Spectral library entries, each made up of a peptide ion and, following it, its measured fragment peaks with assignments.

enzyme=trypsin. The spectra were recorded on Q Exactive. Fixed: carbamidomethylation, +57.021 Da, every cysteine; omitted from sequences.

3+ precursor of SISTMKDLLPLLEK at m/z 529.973
101.7088 = 2
104.0531 = 12 [imm M]
120.0809 = 33
128.1072 = 6
130.0860 = 12 [y1-NH3]
136.0760 = 4
143.1181 = 3
147.0757 = 2
147.1126 = 20 [y1]
161.0915 = 3 [internal ST-CO]
171.0754 = 2 [internal ST-H2O]
173.1287 = 100 [a2]
175.1188 = 11
183.1490 = 20 [internal LP-CO]
187.1436 = 4
189.0865 = 3 [internal ST]
201.1233 = 15 [b2]
211.1442 = 21 [internal LP]
215.1396 = 4 [internal LE-CO]
220.6339 = 3
233.1637 = 2
243.1334 = 3 [internal LE]
257.1972 = 54
258.1448 = 13 [y2-H2O]
260.1404 = 4 [internal MK]
272.1714 = 3
276.1548 = 13 [y2]
300.1913 = 5 [y5^2+]
324.2286 = 4 [internal LLP]
389.2399 = 13 [y3]
440.2609 = 6
443.8850 = 7
453.2688 = 3 [internal PLLE]
502.3179 = 3 [y4]
537.3129 = 6
563.2505 = 3
599.3780 = 28 [y5]
629.3113 = 3
710.2612 = 3
763.3629 = 4 [b7]
1552.0620 = 4
Probability: 99%

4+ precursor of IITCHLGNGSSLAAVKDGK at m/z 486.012
101.0712 = 3
101.1078 = 2 [imm K]
102.0553 = 8
110.0719 = 41 [imm H]
119.0815 = 9
129.1024 = 100 [y1-H2O]
130.0498 = 4
130.0650 = 2
130.0860 = 9 [y1-NH3]
133.0428 = 2 [imm C(cam)]
136.0758 = 18
143.0811 = 4 [internal AA]
143.1176 = 9
147.1129 = 12 [y1]
148.0605 = 15
157.0605 = 2
159.0916 = 3
172.0713 = 4 [internal GN]
173.1284 = 31 [internal SL-CO]
175.1188 = 8
185.0553 = 7
185.1290 = 3 [internal LA]
185.1649 = 2
187.1432 = 3 [internal IT-CO]
197.1295 = 4 [internal IT-H2O]
199.1081 = 6
199.1807 = 83 [a2]
201.1238 = 20 [internal SL]
204.1344 = 41 [y2]
215.1389 = 3 [internal IT]
217.0804 = 3
223.1552 = 7 [internal HL-CO]
226.1184 = 8
227.1020 = 10
228.1705 = 9 [internal VK]
229.1181 = 2
239.1495 = 16
240.1338 = 11
242.1488 = 3 [internal AAV]
244.1280 = 4 [internal KD]
245.0772 = 6
251.1505 = 10 [internal HL]
262.0857 = 3 [internal TC]
263.0876 = 19
272.1247 = 3
272.1590 = 3 [internal SLA]
283.1427 = 4
289.6703 = 2
298.0945 = 3 [internal CH]
301.1512 = 7 [y3-H2O]
308.1343 = 4
309.1850 = 5 [y6^2+]
311.1761 = 2
319.1613 = 40 [y3]
329.1441 = 2
340.1866 = 5
343.1971 = 10 [internal VKD]
344.7035 = 3 [y7^2+]
350.9487 = 2
353.2186 = 3
370.2460 = 13 [internal AAVK]
371.2411 = 4
381.1313 = 2 [internal TCH-H2O]
399.1445 = 24 [internal TCH]
414.2340 = 6 [internal AVKD]
429.2479 = 14 [y4-H2O]
431.1685 = 2
440.1805 = 3
444.0297 = 4
447.2558 = 34 [y4]
453.3430 = 12
455.2144 = 5
484.2357 = 2
496.2274 = 3
512.2263 = 12 [internal ITCH]
546.3268 = 21 [y5]
579.3143 = 11
597.3162 = 3 [a5]
599.3536 = 3 [y6-H2O]
617.3619 = 39 [y6]
625.3100 = 2 [b5]
635.2864 = 3
639.2717 = 2
688.4001 = 65 [y7]
740.3142 = 10
768.3959 = 3
769.3835 = 9
801.4882 = 3 [y8]
809.3345 = 5
853.3854 = 3
878.3558 = 4
879.3475 = 4
888.5160 = 3 [y9]
896.3636 = 17
914.3671 = 6
1000.4860 = 3
1009.4558 = 5
1019.7926 = 3
1200.8356 = 3
1403.5054 = 3
Probability: 98%